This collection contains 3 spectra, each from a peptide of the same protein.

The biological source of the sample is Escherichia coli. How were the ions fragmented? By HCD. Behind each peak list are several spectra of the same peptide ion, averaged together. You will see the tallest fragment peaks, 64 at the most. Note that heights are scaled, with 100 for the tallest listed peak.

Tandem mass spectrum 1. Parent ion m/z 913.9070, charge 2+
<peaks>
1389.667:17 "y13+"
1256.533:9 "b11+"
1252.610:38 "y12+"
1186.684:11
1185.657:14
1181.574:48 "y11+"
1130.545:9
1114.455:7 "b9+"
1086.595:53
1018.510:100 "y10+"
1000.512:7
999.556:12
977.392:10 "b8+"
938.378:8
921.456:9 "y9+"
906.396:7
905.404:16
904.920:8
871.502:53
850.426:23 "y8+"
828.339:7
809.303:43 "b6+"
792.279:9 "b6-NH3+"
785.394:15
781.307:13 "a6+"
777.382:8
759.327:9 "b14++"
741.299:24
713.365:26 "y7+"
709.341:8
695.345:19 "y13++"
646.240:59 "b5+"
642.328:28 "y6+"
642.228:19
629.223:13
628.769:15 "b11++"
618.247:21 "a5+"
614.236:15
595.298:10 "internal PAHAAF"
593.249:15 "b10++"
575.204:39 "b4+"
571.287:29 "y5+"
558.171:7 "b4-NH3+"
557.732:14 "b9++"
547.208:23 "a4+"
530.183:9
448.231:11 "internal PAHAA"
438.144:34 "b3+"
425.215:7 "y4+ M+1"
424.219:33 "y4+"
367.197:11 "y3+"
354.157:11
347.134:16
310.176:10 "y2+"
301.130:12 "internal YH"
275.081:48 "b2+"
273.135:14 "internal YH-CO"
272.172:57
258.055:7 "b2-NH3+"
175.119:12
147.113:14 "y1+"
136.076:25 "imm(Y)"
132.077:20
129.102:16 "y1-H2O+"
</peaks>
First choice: NC[+57.0215]YHAYPAHAAFGGYK (0.99)

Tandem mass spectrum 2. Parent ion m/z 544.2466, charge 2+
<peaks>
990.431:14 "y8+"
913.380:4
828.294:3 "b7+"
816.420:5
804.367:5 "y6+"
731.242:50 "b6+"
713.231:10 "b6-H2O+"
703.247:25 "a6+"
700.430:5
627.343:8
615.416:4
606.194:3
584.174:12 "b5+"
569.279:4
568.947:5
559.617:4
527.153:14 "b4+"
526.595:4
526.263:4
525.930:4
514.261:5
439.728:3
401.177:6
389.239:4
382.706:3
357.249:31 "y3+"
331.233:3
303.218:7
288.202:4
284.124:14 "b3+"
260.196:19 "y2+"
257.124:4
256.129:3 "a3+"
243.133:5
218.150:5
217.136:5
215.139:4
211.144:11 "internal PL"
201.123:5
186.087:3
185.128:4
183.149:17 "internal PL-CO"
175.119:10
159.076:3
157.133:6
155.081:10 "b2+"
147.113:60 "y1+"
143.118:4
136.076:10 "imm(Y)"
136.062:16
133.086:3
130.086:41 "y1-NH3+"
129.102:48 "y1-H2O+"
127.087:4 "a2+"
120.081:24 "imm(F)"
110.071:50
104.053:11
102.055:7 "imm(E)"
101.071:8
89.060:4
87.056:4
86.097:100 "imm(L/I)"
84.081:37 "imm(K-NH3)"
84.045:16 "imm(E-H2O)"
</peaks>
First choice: PGEY[+79.9663]GFPLK (0.99)

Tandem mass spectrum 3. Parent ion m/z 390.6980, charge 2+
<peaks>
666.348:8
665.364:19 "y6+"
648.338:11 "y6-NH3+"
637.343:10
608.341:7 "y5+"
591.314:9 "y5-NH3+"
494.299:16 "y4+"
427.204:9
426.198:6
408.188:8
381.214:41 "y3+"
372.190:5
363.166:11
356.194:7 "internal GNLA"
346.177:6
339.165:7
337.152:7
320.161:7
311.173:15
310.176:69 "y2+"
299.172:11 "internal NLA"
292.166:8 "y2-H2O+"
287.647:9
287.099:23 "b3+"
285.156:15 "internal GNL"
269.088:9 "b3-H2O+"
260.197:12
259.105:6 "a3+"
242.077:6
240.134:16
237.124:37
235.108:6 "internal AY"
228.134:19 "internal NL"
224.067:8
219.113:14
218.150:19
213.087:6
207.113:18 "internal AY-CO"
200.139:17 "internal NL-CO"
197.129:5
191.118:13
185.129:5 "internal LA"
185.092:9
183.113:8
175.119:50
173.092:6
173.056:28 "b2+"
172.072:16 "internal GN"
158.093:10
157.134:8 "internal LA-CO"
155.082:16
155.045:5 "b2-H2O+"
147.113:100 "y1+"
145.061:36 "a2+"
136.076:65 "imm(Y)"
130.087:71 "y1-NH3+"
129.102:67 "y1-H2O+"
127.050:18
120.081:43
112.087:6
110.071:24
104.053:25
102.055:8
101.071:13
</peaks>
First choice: N[+0.9840]GNLAYK (0.98)

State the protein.
Aldehyde dehydrogenase B (aldB, P37685).

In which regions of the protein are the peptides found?
PGEYGFPLK (12-20), NGNLAYK (444-450), NCYHAYPAHAAFGGYK (463-478).

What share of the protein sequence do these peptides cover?
32 of 512 residues (6%).